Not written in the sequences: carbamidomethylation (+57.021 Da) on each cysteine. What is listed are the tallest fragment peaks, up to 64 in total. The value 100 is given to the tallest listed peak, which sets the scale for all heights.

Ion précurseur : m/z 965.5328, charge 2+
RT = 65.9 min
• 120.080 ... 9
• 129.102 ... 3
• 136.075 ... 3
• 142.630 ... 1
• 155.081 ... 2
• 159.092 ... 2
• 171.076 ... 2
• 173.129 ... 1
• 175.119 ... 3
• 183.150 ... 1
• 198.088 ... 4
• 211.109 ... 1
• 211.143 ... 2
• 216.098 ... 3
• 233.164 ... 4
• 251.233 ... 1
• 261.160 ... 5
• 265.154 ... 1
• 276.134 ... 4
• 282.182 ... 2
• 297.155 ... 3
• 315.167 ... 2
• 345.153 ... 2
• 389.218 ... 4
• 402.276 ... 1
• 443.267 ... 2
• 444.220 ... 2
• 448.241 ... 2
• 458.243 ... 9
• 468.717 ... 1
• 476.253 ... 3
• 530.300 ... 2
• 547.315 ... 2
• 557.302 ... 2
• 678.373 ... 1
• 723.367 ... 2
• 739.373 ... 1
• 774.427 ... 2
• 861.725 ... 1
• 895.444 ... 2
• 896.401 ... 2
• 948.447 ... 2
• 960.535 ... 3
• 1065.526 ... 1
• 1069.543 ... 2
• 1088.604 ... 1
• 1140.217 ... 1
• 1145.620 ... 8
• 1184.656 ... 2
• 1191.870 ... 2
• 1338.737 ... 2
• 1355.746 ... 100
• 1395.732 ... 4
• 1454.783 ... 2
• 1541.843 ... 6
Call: LFQSVPIGQSVNLVLCR, probability 0.99
Calculated mass: 1929.0506 Da | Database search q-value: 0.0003 | From protein: Membrane-associated guanylate kinase, WW and PDZ domain-containing protein 2 (MAGI2, Q86UL8) | Residues: 492-508 | Observed mass: 1929.051 Da
Peaks accounted for:
120.08 immonium F
175.12 y1
183.15 internal PI-CO
198.09 internal QS-H2O
211.14 internal PI
216.10 internal QS
233.16 a2
261.16 b2
276.13 internal FQ
297.16 internal QSV-H2O
315.17 internal QSV
389.22 b3
448.24 y3
458.24 b4-H2O
476.25 b4
557.30 b5-H2O
678.37 y12++
774.43 y6
960.54 y8
1088.60 y9
1145.62 y10
1338.74 y12-NH3
1355.75 y12
1541.84 y14

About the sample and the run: Biological source: Homo sapiens. Proteins were digested with trypsin.